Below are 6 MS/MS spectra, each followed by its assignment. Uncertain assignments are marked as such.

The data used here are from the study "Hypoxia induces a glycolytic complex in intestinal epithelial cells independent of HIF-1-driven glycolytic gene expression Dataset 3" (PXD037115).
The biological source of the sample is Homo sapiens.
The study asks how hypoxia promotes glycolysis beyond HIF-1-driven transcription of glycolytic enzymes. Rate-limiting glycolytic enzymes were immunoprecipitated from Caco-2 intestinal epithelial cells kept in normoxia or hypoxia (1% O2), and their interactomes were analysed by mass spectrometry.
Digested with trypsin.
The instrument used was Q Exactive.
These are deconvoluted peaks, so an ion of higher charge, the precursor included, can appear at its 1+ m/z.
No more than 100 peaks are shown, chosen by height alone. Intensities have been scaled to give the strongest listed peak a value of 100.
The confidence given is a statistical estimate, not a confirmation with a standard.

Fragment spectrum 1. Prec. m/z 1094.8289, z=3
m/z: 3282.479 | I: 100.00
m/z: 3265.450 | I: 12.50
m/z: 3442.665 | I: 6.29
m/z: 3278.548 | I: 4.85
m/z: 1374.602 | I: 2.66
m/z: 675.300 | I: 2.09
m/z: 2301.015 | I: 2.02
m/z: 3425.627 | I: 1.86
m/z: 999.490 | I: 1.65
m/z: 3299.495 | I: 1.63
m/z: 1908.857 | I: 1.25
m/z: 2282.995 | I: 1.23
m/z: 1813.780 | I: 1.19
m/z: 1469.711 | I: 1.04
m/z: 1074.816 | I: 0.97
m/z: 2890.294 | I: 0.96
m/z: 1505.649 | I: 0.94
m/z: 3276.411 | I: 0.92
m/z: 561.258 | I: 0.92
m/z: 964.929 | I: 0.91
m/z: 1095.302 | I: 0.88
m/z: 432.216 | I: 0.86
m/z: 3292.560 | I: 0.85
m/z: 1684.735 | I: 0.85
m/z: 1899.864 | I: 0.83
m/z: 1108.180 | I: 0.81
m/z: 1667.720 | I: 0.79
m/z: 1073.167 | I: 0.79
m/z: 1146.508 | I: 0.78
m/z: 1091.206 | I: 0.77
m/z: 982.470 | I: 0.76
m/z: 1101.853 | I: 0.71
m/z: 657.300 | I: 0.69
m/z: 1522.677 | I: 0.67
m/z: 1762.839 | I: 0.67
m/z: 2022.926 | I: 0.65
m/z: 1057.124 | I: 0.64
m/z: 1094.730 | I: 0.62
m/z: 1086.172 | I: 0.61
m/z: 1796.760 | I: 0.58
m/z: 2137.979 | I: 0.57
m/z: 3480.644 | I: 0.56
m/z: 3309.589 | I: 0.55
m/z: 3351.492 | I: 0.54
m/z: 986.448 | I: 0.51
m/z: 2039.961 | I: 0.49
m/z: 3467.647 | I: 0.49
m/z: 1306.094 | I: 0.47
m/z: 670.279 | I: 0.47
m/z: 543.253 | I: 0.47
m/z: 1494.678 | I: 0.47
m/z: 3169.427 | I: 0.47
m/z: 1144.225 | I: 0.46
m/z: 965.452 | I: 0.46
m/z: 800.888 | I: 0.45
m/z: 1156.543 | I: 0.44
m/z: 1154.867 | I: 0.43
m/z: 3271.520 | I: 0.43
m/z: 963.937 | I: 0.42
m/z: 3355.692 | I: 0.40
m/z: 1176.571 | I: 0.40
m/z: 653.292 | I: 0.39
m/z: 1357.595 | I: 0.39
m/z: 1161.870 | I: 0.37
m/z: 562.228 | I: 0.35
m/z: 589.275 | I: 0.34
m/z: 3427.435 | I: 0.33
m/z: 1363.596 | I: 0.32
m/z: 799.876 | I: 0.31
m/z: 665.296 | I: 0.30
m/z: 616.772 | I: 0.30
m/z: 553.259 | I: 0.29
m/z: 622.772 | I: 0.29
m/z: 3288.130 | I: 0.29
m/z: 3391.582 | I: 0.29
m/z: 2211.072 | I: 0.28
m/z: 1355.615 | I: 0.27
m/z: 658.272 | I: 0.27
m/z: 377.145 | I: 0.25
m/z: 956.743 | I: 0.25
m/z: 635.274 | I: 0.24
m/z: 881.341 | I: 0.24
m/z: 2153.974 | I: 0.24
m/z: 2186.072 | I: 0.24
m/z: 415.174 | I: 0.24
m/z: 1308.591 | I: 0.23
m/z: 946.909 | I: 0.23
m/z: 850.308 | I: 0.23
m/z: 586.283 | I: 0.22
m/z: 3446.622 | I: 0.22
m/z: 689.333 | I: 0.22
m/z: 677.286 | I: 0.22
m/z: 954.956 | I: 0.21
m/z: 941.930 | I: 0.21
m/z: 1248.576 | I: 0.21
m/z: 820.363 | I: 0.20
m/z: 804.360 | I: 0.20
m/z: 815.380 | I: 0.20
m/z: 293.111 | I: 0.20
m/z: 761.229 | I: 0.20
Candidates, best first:
* ADNNFNKEQQNAFYEILN[Ammonia-loss]M[Oxidation]PNLNEEQR (outside chance)
* ADNNFNKEQQNAFYEILNM[Oxidation]PN[Ammonia-loss]LNEEQR (outside chance)
The peaks do not settle the modification site.
Neutral mass: 3281.465 Da
Peaks accounted for (best match): 432.22 -> y3+ +EQR; 561.26 -> y4+ +E; 675.30 -> y5+ +N; 999.49 -> y8+ +PNL; 1146.51 -> y9+ +M[Oxidation]; 1469.71 -> y12+ +ILN[Ammonia-loss]; 799.88 -> y13++ +E; 1908.86 -> y15+ +FY; 954.96 -> y15++; 562.23 -> b5+; 804.36 -> b7+ +NK; 1374.60 -> b12+; 1684.74 -> b14+ +FY; 1813.78 -> b15+ +E; 963.94 -> b16++ +I; 2039.96 -> b17+ +L; 543.25 -> y4-H2O+; 657.30 -> y5-H2O+; 658.27 -> y5-NH3+; 982.47 -> y8-NH3+; 1357.60 -> b12-NH3+; 1667.72 -> b14-NH3+; 1796.76 -> b15-NH3+; 2022.93 -> b17-NH3+; 3282.48 -> p+

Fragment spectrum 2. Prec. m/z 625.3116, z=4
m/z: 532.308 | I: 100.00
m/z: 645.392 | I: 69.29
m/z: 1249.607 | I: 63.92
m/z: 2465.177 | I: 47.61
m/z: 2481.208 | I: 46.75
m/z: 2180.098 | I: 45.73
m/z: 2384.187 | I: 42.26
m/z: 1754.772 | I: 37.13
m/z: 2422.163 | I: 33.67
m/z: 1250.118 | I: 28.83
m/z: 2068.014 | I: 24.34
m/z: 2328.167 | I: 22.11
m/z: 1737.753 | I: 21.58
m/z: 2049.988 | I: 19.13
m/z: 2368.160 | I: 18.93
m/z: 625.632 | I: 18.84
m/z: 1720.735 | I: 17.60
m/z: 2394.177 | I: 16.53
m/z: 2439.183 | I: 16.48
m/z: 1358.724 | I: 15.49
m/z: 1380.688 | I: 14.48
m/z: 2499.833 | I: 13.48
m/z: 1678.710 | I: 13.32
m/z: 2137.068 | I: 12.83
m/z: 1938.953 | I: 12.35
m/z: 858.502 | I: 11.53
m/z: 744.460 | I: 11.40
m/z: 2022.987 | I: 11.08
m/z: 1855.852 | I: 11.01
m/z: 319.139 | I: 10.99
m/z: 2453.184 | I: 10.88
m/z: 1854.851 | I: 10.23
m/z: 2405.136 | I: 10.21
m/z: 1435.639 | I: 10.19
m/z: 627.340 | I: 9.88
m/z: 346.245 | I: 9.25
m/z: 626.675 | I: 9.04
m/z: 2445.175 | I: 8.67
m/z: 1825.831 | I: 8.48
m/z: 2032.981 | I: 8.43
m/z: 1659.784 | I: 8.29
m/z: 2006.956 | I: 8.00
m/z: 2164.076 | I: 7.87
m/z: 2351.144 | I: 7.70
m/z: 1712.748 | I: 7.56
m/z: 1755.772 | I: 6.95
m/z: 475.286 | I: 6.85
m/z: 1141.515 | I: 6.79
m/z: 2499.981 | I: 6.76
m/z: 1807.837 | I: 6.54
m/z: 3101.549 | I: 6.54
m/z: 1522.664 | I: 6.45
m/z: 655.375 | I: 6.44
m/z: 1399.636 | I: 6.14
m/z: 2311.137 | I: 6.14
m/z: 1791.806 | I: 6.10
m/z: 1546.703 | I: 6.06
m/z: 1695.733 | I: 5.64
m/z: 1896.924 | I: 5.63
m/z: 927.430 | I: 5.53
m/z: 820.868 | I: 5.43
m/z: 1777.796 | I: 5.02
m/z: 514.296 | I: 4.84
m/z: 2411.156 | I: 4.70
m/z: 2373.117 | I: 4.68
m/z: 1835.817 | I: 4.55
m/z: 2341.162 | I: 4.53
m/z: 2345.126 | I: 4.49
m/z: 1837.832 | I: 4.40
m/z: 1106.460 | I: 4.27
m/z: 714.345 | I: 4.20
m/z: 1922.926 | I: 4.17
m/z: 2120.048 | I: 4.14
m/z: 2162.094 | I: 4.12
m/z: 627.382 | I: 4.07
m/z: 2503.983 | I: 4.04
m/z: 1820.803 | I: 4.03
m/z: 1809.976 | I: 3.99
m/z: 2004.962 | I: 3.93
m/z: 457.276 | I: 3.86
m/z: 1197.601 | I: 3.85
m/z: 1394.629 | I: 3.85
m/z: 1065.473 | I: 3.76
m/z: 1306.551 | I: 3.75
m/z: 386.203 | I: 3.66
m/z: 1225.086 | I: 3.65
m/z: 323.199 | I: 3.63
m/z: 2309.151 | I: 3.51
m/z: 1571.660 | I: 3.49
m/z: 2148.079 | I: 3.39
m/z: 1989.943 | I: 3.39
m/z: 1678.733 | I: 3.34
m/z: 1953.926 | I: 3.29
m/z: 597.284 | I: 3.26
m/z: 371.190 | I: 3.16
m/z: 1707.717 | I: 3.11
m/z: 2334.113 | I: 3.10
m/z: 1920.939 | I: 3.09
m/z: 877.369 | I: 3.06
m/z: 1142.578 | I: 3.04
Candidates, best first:
* NGFIQSLKDDPSQSTNVLGEAKK with a sodium ion in place of a proton (+21.982 Da) (unlocalised) (probable)
Neutral mass: 2497.217 Da
Peaks accounted for: 346.25 -> y3+ +AKK; 475.29 -> y4+ +E; 532.31 -> y5+ +G; 645.39 -> y6+ +L; 323.20 -> y6++; 744.46 -> y7+ +V; 858.50 -> y8+ +N; 1358.72 -> y13+; 1938.95 -> y18+; 2180.10 -> y20+ +IQ; 2384.19 -> y22+ +GF; 319.14 -> b3+ +NGF; 820.87 -> b15++; 1754.77 -> b16+ +N; 927.43 -> b17++ +V; 457.28 -> y4-H2O+; 514.30 -> y5-H2O+; 627.38 -> y6-H2O+; 1920.94 -> y18-H2O+; 2049.99 -> y19-NH3+; 2162.09 -> y20-H2O+; 2309.15 -> y21-H2O+; 1435.64 -> b13-NH3+; 1522.66 -> b14-NH3+; 1737.75 -> b16-NH3+; 2006.96 -> b19-NH3+; 2334.11 -> b22-H2O+; 371.19 -> internal-LGEA; 386.20 -> internal-GEAK; 1755.77 -> b16+ isotope

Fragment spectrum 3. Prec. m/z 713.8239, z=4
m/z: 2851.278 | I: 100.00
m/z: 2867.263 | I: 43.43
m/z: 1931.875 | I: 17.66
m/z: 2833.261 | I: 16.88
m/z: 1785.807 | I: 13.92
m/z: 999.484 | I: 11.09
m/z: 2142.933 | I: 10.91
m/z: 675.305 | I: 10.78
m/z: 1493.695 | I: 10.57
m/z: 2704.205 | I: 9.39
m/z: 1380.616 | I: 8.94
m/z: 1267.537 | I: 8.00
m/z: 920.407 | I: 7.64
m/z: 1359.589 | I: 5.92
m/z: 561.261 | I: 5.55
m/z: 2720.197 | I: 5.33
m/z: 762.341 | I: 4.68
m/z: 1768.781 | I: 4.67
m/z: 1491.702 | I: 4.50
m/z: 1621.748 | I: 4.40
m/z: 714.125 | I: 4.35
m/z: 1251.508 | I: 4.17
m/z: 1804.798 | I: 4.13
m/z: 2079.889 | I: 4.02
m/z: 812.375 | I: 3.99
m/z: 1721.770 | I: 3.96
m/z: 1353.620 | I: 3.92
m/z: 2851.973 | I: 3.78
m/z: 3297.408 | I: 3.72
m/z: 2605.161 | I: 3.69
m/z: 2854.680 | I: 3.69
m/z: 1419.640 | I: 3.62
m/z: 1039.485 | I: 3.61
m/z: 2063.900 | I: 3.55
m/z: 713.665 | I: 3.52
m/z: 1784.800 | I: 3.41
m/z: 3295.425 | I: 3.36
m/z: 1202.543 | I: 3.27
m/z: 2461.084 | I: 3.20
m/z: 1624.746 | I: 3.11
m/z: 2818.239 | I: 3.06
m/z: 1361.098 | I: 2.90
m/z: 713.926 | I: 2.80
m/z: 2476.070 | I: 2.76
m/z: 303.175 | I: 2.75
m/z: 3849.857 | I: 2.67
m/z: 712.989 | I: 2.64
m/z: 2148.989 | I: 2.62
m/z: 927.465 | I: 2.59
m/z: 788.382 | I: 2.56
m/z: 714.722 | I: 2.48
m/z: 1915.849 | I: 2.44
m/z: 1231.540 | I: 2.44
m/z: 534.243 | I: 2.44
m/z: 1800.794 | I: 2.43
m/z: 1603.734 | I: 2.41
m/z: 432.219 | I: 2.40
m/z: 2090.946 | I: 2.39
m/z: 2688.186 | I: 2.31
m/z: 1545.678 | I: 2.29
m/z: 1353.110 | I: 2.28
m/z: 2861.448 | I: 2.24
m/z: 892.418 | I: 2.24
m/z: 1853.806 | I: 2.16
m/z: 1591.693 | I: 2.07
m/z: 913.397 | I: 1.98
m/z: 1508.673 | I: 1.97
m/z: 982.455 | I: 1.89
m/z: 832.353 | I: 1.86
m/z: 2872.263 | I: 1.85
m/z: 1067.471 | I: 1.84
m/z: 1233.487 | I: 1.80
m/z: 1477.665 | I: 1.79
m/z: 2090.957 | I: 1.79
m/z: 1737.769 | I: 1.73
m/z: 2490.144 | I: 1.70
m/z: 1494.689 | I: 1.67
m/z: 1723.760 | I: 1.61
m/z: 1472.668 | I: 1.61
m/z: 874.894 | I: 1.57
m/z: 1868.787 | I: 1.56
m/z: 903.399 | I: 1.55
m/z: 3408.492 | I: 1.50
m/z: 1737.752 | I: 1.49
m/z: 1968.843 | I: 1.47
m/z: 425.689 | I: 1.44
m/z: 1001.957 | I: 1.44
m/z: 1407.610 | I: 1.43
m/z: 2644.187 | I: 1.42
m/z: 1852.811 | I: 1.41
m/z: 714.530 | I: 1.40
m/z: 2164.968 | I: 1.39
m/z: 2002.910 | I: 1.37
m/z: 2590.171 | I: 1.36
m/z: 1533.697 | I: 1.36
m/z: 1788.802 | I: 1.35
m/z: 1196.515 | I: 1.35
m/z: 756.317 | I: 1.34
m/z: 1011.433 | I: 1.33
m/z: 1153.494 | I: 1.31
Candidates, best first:
* FNKDQQSAFYEILNMPNLNEEQR with an aluminium ion in place of three protons (+23.958 Da) (unlocalised) (uncertain)
Neutral mass: 2851.266 Da
Peaks accounted for: 303.18 -> y2+ +QR; 432.22 -> y3+ +E; 561.26 -> y4+ +E; 675.31 -> y5+ +N; 788.38 -> y6+ +L; 999.48 -> y8+ +PN; 812.38 -> y13++; 1353.11 -> y22++; 1853.81 -> b15+; 982.46 -> y8-NH3+; 1768.78 -> y14-H2O+; 1915.85 -> y15-H2O+; 2688.19 -> y22-NH3+; 1591.69 -> b13-NH3+; 1353.62 -> y22++ isotope

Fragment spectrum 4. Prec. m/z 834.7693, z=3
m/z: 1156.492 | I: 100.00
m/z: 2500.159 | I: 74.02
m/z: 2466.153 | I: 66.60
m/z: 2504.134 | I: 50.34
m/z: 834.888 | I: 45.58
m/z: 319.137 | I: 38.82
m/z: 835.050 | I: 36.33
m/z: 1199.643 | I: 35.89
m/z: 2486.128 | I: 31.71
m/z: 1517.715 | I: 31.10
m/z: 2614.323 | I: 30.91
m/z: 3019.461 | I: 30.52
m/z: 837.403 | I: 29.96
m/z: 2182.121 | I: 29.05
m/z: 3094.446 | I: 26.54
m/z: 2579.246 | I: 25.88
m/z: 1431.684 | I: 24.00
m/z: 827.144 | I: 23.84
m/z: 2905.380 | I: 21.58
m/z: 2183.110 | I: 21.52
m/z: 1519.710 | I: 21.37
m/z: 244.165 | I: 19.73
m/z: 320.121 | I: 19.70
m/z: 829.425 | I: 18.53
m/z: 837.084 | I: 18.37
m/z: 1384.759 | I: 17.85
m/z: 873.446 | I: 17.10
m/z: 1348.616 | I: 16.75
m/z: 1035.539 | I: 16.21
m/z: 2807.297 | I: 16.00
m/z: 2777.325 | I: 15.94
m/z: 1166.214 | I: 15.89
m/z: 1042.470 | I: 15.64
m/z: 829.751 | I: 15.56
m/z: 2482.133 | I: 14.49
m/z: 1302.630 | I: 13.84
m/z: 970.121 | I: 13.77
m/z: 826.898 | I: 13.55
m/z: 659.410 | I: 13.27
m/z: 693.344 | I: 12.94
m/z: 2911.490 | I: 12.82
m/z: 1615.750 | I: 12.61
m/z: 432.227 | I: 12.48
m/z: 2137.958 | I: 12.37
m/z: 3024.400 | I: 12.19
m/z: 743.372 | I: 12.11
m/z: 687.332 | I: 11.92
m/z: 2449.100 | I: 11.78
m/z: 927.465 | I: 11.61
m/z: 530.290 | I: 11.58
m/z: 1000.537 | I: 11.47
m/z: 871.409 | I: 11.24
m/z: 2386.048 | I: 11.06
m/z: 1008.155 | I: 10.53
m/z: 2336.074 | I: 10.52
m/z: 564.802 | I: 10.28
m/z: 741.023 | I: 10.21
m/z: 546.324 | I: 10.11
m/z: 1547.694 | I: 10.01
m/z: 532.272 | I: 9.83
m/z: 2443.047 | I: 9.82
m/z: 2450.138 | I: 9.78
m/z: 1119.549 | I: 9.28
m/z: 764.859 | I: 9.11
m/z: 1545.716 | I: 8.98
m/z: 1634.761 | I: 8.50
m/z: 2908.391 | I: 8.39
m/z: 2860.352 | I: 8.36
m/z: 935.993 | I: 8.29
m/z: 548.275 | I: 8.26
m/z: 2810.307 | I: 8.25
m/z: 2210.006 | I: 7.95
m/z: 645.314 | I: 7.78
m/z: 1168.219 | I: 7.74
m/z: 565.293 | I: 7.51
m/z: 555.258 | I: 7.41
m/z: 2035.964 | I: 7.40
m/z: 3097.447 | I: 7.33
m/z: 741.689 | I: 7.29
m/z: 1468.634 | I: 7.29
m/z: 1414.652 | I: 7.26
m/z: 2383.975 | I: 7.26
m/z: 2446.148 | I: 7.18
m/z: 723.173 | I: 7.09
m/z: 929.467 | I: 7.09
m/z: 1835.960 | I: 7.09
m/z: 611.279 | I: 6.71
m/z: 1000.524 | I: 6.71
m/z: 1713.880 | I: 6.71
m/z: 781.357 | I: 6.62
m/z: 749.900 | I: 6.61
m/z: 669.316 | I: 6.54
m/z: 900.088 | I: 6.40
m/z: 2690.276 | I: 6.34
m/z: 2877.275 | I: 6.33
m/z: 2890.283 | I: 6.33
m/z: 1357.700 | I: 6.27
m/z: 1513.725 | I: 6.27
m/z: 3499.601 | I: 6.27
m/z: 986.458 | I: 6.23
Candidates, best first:
* NGFIQSLKDDPSQS[Formyl]ANLLAEAKK (outside chance)
* NGFIQSLKDDPS[Formyl]QSANLLAEAKK (outside chance)
The peaks do not settle the modification site.
Neutral mass: 2501.286 Da
Peaks accounted for (best match): 546.32 -> y5+; 659.41 -> y6+ +L; 1384.76 -> y13+; 319.14 -> b3+ +NGF; 432.23 -> b4+ +I; 1302.63 -> b12+; 1545.72 -> b14+ +QS[Formyl]; 743.37 -> b7-NH3+; 764.86 -> b14-NH3++; 1517.72 -> a14+

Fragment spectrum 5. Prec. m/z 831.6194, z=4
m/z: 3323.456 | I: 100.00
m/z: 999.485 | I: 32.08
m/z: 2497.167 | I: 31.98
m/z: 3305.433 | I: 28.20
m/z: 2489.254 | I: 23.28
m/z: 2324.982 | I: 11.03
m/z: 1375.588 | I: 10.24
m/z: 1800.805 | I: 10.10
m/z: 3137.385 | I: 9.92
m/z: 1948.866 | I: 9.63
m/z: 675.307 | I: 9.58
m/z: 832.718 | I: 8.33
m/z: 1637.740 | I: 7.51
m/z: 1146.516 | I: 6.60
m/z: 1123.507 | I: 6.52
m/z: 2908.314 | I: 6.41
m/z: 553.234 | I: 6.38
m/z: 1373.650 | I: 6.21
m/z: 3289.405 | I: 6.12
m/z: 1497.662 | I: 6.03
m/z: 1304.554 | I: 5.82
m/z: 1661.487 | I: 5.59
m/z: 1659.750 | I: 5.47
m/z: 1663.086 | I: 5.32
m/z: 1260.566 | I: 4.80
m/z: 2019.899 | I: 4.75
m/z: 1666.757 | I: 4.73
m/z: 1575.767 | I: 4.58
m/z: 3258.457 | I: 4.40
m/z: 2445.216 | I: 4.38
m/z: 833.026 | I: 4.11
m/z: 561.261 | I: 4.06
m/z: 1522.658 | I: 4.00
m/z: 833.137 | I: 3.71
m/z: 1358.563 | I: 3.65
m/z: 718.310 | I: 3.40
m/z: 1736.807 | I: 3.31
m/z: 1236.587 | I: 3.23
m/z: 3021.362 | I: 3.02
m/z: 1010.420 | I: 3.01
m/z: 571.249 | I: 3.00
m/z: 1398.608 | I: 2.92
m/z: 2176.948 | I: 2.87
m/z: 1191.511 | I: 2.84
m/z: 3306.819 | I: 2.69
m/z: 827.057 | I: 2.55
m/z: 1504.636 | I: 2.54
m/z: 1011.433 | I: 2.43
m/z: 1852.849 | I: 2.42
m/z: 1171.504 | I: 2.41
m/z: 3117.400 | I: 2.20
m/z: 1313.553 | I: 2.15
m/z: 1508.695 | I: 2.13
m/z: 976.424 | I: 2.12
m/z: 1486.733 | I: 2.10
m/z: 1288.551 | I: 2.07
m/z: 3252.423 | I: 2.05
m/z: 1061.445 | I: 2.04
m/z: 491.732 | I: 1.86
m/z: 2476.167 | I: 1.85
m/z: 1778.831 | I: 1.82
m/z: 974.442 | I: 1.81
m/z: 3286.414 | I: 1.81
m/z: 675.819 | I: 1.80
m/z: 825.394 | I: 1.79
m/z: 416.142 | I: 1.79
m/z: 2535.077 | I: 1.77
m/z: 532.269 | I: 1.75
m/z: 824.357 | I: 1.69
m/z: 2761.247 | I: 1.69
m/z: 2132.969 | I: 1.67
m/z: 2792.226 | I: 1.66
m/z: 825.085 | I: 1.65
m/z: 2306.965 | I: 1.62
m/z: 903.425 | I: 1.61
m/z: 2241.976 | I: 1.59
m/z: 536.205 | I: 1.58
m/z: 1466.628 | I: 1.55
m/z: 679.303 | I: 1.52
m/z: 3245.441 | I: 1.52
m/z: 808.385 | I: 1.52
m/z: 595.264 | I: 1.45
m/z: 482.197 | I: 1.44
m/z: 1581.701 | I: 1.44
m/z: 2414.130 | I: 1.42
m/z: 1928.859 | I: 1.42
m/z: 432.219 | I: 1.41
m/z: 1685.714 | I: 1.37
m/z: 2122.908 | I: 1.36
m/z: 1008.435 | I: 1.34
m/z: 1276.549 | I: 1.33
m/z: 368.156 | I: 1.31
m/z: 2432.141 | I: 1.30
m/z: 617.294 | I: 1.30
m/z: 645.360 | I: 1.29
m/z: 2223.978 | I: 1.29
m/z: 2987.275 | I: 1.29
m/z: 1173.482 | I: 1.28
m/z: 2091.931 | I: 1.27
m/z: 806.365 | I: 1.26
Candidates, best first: no peptide assigned
Neutral mass: 3322.448 Da

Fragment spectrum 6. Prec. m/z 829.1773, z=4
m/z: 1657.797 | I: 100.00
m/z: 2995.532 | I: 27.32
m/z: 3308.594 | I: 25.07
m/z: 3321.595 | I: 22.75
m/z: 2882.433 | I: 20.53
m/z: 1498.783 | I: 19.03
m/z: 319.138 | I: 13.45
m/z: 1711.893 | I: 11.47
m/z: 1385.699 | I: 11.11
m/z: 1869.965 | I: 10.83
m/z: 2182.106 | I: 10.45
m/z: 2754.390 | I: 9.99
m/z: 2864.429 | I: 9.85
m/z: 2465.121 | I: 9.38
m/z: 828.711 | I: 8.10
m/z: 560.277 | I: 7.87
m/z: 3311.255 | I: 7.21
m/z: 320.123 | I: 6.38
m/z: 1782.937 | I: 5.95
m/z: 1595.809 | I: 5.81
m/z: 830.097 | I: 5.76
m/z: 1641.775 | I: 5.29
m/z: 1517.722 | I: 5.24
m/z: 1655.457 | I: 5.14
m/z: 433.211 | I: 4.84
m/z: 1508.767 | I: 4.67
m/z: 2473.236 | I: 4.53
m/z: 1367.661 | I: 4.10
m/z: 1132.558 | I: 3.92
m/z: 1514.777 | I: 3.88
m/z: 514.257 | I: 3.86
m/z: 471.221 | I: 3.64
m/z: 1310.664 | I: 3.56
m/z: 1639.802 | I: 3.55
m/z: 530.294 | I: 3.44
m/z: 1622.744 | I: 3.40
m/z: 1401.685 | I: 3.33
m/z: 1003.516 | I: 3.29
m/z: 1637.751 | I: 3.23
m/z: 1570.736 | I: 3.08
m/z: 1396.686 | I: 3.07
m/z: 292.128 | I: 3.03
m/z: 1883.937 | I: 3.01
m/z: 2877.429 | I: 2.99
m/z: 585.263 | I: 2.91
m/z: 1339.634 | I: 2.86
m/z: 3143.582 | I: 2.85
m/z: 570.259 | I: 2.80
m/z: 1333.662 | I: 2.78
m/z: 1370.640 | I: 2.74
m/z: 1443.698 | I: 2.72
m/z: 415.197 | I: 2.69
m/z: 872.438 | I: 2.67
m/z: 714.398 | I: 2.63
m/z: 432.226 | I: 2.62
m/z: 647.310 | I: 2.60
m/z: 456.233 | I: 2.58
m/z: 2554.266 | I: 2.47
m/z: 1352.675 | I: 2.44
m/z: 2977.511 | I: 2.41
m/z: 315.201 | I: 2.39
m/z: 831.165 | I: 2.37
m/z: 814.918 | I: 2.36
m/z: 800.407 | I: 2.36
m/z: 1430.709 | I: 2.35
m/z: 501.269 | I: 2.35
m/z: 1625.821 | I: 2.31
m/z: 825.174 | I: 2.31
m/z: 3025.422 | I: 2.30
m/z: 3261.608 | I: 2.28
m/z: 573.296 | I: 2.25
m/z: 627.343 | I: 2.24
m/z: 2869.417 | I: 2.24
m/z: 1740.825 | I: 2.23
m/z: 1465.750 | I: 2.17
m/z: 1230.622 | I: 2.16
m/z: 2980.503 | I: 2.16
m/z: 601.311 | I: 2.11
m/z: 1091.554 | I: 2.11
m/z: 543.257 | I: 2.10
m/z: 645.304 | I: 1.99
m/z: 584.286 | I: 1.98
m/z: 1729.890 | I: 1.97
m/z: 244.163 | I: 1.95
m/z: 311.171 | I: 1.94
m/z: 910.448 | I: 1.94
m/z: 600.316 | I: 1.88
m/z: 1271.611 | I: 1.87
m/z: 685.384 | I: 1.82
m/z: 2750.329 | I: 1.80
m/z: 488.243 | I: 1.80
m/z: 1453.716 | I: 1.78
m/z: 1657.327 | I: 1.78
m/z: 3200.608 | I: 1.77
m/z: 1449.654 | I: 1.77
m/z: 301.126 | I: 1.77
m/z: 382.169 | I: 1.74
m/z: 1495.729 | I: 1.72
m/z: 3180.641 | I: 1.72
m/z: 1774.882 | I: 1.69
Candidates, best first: no peptide assigned
Neutral mass: 3312.680 Da